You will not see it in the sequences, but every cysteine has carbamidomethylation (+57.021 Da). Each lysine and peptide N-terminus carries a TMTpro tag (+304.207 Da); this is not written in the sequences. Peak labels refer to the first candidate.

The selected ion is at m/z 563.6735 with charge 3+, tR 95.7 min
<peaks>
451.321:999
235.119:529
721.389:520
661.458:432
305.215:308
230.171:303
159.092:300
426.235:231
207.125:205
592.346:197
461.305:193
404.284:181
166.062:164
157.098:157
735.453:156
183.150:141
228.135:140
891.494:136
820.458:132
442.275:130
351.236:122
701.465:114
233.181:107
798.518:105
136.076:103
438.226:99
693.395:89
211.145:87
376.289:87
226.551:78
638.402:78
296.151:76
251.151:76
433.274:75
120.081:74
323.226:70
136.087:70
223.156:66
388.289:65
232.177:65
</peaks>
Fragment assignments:
mz,ion
451.321,y1 +K
701.465,y3 +HL
351.236,y3++
798.518,y4 +P
404.284,b1 +V
461.305,b2 +G
592.346,b3 +M
721.389,b4 +E
820.458,b5 +V
891.494,b6 +A
376.289,a1
693.395,a4
305.215,whole tag
Candidate peptides: {"VGMEVAPHLK": "secure"}
PTMs: only the fixed ones
Molecular formula: C64[13C]14H131N15[15N]4O19S
Theoretical neutral mass: 1687.9940 Da
Precursor mass error: +2.7 ppm
Matched intensity: 44%
Backbone bonds with an ion: 8 of 9
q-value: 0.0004
Observed mass: 1687.999 Da

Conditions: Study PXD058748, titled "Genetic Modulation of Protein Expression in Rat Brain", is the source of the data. Sample source (organism): Rattus norvegicus. Recorded for this sample: material: whole brain. Proteins were subjected to digestion with trypsin. How were the spectra acquired? On Orbitrap Fusion, using HCD.